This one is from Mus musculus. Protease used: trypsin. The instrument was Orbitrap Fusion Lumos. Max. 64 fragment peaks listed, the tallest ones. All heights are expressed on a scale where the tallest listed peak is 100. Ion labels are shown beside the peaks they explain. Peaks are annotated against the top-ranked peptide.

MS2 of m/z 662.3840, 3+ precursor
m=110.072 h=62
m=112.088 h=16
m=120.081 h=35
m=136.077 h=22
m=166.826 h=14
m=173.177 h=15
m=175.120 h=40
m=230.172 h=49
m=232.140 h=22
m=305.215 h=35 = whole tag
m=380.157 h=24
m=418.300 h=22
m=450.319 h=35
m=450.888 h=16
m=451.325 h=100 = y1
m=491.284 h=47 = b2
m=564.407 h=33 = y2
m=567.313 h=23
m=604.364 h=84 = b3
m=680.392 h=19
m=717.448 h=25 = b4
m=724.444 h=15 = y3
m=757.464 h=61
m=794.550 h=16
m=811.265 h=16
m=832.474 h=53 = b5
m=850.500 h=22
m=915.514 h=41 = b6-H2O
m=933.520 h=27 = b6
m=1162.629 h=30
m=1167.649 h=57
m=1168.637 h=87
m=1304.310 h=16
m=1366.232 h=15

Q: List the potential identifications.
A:
- (tmtpro)-ADLLDTINTC(cam)IK(tmtpro): 99%

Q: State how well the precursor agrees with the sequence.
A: Theoretical m/z 662.3793; mass error +7.1 ppm.

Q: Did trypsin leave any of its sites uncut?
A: Missed cleavages: none.

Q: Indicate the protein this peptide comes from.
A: High affinity cAMP-specific and IBMX-insensitive 3',5'-cyclic phosphodiesterase 8B (Pde8b, E9Q4S1), residues 305 to 316.